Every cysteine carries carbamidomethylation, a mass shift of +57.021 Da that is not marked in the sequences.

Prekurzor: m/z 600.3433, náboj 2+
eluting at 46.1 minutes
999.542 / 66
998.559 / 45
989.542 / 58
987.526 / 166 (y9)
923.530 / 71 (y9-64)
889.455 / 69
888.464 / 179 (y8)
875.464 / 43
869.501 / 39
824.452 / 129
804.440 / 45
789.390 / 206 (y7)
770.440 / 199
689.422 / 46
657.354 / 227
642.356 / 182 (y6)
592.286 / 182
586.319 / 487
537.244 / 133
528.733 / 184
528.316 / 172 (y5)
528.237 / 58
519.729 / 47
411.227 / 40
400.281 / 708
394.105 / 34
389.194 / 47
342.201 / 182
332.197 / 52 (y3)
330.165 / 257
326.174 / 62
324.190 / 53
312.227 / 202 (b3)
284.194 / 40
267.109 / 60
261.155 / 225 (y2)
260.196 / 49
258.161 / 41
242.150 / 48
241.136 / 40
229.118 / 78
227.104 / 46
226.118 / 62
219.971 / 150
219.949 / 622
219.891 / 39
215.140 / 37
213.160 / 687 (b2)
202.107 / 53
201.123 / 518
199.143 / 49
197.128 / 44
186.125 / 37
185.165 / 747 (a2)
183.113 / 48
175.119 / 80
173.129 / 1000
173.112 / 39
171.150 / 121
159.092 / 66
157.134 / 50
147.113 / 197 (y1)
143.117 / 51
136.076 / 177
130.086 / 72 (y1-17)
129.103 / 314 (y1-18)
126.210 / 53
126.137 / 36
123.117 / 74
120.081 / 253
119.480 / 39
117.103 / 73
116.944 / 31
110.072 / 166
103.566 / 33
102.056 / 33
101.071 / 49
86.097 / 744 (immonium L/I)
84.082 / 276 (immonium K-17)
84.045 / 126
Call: VLVVM[Oxidation]NPVANK (0.99)
Modified residues: oxidation on M5
Formula: C53H94N14O15S
Bond coverage: 8 of 10
Neutral mass: 1198.672 Da
Order not fixed by the main ion series: V1-L2, P7-V8

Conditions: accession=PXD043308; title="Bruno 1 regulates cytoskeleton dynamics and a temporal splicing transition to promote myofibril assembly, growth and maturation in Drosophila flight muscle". Biological source: Drosophila melanogaster. Recorded for this sample: material: flight muscle. enzyme=trypsin. MS2 spectra: HCD, acquired on Q Exactive HF.